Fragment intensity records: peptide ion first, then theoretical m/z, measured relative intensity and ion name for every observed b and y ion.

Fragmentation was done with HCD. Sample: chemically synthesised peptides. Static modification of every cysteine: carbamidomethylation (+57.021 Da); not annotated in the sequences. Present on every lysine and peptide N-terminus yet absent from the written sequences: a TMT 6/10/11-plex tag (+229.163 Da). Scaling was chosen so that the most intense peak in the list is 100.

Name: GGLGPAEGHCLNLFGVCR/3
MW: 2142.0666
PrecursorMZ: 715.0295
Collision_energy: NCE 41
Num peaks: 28
175.119 16 y1
246.123 9 y4++
287.192 5 b1
335.150 7 y2
344.213 15 b2
434.218 4 y3
457.297 33 b3
491.239 22 y4
503.269 17 b9++
514.319 100 b4
569.778 3 y9++
583.285 12 b10++
611.371 10 b5
638.308 32 y5
682.409 46 b6
696.848 9 b12++
751.392 22 y6
753.390 4 b13++
811.451 60 b7
865.435 48 y7
868.473 98 b8
978.519 46 y8
1005.531 5 b9
1138.550 63 y9
1275.609 7 y10
1332.630 9 y11
1461.673 4 y12
1532.710 3 y13

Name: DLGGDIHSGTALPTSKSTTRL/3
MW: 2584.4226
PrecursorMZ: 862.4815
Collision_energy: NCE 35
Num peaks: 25
345.197 37 b1
458.281 9 b2
469.251 24 b7++
512.767 16 b8++
515.303 6 b3
541.277 10 b9++
572.324 2 b4
591.801 18 b10++
610.364 17 y9++
627.320 19 b11++
666.906 2 y10++
683.862 4 b12++
687.351 100 b5
800.435 40 b6
824.975 3 y14++
893.505 7 y15++
937.494 7 b7
950.047 8 y16++
1021.620 3 y7
1024.526 3 b8
1219.721 38 y9
1253.632 3 b11
1332.805 6 y10
1561.911 3 y13
1648.943 3 y14

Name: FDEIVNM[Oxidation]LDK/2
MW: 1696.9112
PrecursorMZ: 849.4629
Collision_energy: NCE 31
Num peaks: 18
376.276 100 y1
377.239 18 b1
491.303 14 y2
492.266 50 b2
604.387 11 y3
621.308 36 b3
734.392 37 b4
751.422 6 y4
833.461 40 b5
865.465 19 y5
947.504 17 b6
964.534 16 y6
1077.618 8 y7
1094.539 6 b7
1206.660 15 y8
1207.623 11 b8
1321.687 9 y9
1322.650 39 b9

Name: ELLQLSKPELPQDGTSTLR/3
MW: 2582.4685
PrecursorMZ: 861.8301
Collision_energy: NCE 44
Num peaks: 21
175.119 46 y1
288.203 7 y2
359.213 100 b1
389.251 4 y3
472.297 76 b2
476.283 5 y4
577.330 2 y5
585.381 47 b3
634.352 91 y6
635.910 11 b7++
684.437 3 b8++
713.440 53 b4
748.958 14 b9++
805.500 3 b10++
826.524 16 b5
877.437 4 y8
913.556 11 b6
974.490 22 y9
1087.574 11 y10
1216.617 3 y11
1313.670 19 y12

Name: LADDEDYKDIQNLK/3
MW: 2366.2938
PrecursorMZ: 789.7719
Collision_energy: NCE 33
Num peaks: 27
343.254 34 b1
376.276 46 y1
414.291 15 b2
489.360 17 y2
529.318 46 b3
603.403 25 y3
644.345 38 b4
658.919 6 y7++
704.872 15 b8++
731.461 24 y4
740.450 100 y8++
762.385 93 b9++
773.388 11 b5
797.964 11 y9++
818.927 14 b10++
844.545 45 y5
862.485 32 y10++
882.956 18 b11++
888.415 62 b6
919.999 28 y11++
939.978 18 b12++
959.572 15 y6
977.512 9 y12++
996.520 10 b13++
1013.031 27 y13++
1051.478 6 b7
1523.763 2 b9

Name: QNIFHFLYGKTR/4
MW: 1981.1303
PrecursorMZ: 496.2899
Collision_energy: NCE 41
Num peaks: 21
120.081 57 immonium F
175.119 12 y1
276.167 2 y2
345.727 3 y4++
358.229 29 b1
417.578 5 y8+++
427.258 13 y5++
435.245 7 b5++
472.272 100 b2
483.800 26 y6++
508.779 2 b6++
557.335 63 y7++
585.356 48 b3
625.864 19 y8++
690.446 5 y4
699.398 6 y9++
732.424 34 b4
853.509 10 y5
869.483 2 b5
966.593 10 y6
1113.662 8 y7

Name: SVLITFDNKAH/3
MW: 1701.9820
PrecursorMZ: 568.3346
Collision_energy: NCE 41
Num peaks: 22
156.077 76 y1
227.114 18 y2
292.690 2 y3++
317.202 21 b1
349.711 5 y4++
407.224 3 y5++
416.271 64 b2
480.759 1 y6++
529.355 100 b3
531.282 3 y7++
584.372 5 y3
642.439 37 b4
698.415 8 y4
738.945 7 b9++
743.486 14 b5
774.464 4 b10++
813.442 7 y5
890.555 1 b6
960.510 3 y6
1005.582 4 b7
1061.558 3 y7
1119.625 2 b8

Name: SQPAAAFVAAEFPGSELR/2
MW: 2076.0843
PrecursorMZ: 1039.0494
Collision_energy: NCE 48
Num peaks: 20
175.119 52 y1
288.203 49 y2
317.202 100 b1
445.261 71 b2
504.278 2 y4
542.314 9 b3
561.299 3 y5
613.351 27 b4
658.352 20 y6
684.388 30 b5
755.425 35 b6
805.420 15 y7
902.493 13 b7
934.463 2 y8
1001.562 4 b8
1005.500 3 y9
1072.599 2 b9
1076.537 3 y10
1175.605 2 y11
1322.674 2 y12

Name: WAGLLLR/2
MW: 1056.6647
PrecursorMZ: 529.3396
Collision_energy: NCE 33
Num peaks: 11
175.119 100 y1
288.203 4 y2
401.287 1 y3
416.250 12 b1
487.287 7 b2
544.308 8 b3
571.393 6 y5
642.430 14 y6
657.392 25 b4
770.476 29 b5
883.560 12 b6

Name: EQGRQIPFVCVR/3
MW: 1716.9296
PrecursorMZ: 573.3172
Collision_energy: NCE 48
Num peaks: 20
175.119 100 y1
274.187 18 y2
350.701 62 b4++
359.213 76 b1
414.730 41 b5++
434.218 20 y3
471.272 48 b6++
487.271 39 b2
519.798 30 b7++
533.286 24 y4
544.293 30 b3
593.333 35 b8++
642.867 5 b9++
680.355 28 y5
700.394 24 b4
777.408 84 y6
828.453 4 b5
890.492 11 y7
1018.550 9 y8
1185.658 4 b8

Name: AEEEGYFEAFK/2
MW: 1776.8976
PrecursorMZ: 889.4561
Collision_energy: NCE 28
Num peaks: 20
301.207 47 b1
376.276 100 y1
430.250 67 b2
523.344 60 y2
559.292 55 b3
594.381 100 y3
688.335 75 b4
723.424 41 y4
745.357 32 b5
870.492 57 y5
908.420 59 b6
1033.556 22 y6
1055.488 32 b7
1090.577 65 y7
1184.531 64 b8
1219.620 31 y8
1255.568 47 b9
1348.662 32 y9
1402.636 34 b10
1477.705 23 y10

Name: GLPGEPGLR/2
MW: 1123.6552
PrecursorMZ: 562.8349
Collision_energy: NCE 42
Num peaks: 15
175.119 47 y1
287.192 50 b1
288.203 6 y2
345.224 1 y3
363.201 1 y7++
400.276 62 b2
442.277 100 y4
497.328 2 b3
554.350 18 b4
628.341 3 y6
683.393 43 b5
725.394 27 y7
780.445 1 b6
837.467 11 b7
838.478 7 y8